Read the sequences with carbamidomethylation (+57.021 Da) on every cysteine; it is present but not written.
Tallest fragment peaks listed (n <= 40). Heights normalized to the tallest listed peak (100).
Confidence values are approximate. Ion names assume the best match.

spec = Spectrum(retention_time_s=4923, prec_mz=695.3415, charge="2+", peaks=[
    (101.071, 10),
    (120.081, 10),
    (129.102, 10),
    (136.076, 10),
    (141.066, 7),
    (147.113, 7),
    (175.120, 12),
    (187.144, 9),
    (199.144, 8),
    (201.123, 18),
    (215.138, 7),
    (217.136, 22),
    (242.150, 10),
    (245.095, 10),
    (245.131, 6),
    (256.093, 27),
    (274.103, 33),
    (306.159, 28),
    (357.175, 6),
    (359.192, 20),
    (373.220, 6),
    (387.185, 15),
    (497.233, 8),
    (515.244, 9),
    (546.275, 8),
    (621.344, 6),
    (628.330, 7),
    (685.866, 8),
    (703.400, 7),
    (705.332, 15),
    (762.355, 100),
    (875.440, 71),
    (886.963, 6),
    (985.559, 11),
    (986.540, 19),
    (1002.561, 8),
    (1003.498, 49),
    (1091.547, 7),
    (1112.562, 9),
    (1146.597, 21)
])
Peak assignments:
y1 +R	175.120
y2 +M	306.159
y6	705.332
y7 +G	762.355
y8 +L	875.440
y9 +Q	1003.498
b3 +GTD	274.103
b4 +I	387.185
b5 +Q	515.244
b6 +L	628.330
b2-H2O	141.066
b3-H2O	256.093
b5-H2O	497.233
a4	359.192
int IQ	242.150
int DIQ	357.175
immonium Q	101.071
Proposed peptide: GTDIQLGGNLDMR, 99%
Formula: C56H96N18O21S
Calculated monoisotopic mass: 1388.6718 Da
Mass error: -2.4 ppm
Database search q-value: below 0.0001
Precursor neutral mass: 1388.668 Da

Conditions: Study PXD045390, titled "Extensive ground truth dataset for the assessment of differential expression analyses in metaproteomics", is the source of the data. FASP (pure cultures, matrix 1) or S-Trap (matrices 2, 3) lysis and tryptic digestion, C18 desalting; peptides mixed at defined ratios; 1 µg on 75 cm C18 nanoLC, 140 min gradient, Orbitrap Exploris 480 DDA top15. The peptides result from digestion with trypsin. Acquired on Orbitrap Exploris 480 with HCD.